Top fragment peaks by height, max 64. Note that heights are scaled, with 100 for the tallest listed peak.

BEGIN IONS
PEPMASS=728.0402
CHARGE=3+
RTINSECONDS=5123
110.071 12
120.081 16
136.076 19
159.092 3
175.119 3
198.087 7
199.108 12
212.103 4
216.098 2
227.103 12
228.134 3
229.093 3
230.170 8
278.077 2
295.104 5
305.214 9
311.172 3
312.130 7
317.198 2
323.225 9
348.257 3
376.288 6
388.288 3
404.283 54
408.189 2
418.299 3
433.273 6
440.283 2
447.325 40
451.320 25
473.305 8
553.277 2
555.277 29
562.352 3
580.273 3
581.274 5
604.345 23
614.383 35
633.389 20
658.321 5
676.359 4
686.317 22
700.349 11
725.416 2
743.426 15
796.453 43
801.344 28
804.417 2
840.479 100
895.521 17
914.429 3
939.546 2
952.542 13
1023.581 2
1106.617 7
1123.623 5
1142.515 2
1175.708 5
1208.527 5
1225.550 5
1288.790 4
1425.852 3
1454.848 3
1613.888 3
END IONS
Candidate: (tmtpro)-VC(triox)MDLNNTVPEYK(tmtpro) (high)
Modified residues: a TMTpro tag on the N-terminus, trioxidation on C2 and a TMTpro tag on K13 | Elemental formula: C81[13C]14H154N18[15N]4O31S2 | Calculated monoisotopic mass: 2181.0943 Da | Matched intensity: 55% | Bond coverage: 11 of 12 | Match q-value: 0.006 | Source protein: Guanine deaminase (Gda, Q9WTT6) | Organism: Rattus norvegicus | Measured neutral mass: 2181.099 Da | Residues whose order the peaks leave open: none
Labelled peaks: 840.479 is y4; 404.283 is b1; 614.383 is y2; 555.277 is b2; 801.344 is b4; 451.320 is y1; 686.317 is b3; 136.076 is immonium Y; 743.426 is y3; 227.103 is internal-PE; 199.108 is internal-PE-CO; 305.214 is cleaved tag; 198.087 is internal-NT-H2O; 376.288 is a1; 1225.550 is b8-H2O; 658.321 is a3; 229.093 is internal-NN; 228.134 is internal-LN; 914.429 is b5; 1142.515 is b7; 725.416 is y3-H2O; 939.546 is y5; 216.098 is internal-NT

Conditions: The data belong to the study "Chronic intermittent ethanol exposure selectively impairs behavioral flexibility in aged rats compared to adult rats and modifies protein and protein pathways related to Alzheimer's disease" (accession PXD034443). The material is from Rattus norvegicus. The sample: material: hippocampus; time: young adult (8 weeks old at start); tmt mix: ethanol gavage and water gavage rats; fraction: 22. The digestion used trypsin. Recorded on Q Exactive HF.